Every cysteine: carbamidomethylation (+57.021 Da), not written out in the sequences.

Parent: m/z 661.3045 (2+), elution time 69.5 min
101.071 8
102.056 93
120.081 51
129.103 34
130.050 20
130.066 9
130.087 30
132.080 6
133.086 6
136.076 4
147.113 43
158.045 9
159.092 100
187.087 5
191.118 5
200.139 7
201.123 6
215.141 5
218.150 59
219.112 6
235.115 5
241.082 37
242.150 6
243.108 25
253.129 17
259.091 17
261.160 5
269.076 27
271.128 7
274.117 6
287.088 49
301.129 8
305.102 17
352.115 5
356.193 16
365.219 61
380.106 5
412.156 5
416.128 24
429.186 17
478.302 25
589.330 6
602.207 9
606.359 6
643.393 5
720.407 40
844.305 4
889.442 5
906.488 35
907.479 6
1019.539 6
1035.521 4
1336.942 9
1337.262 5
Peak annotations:
| m/z | ion |
|---|---|
| 101.071 | Imm-Q |
| 102.056 | Imm-E |
| 120.081 | Imm-F |
| 129.103 | y1-H2O |
| 130.050 | a1 |
| 130.087 | y1-NH3 |
| 147.113 | y1 |
| 158.045 | b1 |
| 159.092 | Imm-W |
| 191.118 | FA-CO internal |
| 200.139 | y2-H2O |
| 201.123 | y2-NH3 |
| 218.150 | y2 |
| 219.112 | FA internal |
| 242.150 | QL internal |
| 243.108 | NQ internal |
| 259.091 | a2 |
| 261.160 | LF internal |
| 269.076 | b2-H2O |
| 287.088 | b2 |
| 301.129 | WN internal |
| 356.193 | NQL internal |
| 365.219 | y3 |
| 416.128 | b3 |
| 429.186 | WNQ internal |
| 478.302 | y4 |
| 589.330 | y5-NH3 |
| 602.207 | b4 |
| 606.359 | y5 |
| 720.407 | y6 |
| 844.305 | b6 |
| 889.442 | y7-NH3 |
| 906.488 | y7 |
| 1035.521 | y8 |
Candidates:
- (fo)-EEEWNQLFAK [90%]
Precursor mass error: -3.2 ppm
Share of listed intensity explained: 83%
Bonds covered: 9 of 9
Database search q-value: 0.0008
From protein: Transketolase (SMACR_04018, A0A8S8ZPE7)
Position in protein: 310-319
Species: Sordaria macrospora
Measured neutral mass: 1320.594 Da
Residues the ladder does not order: none

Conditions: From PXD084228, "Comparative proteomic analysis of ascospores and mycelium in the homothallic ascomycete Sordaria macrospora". This sample is of Sordaria macrospora origin. Sample conditions: genotype: wild type; medium: SWG medium. Proteins were digested with trypsin. Spectra were acquired by HCD fragmentation; the instrument was Q Exactive HF.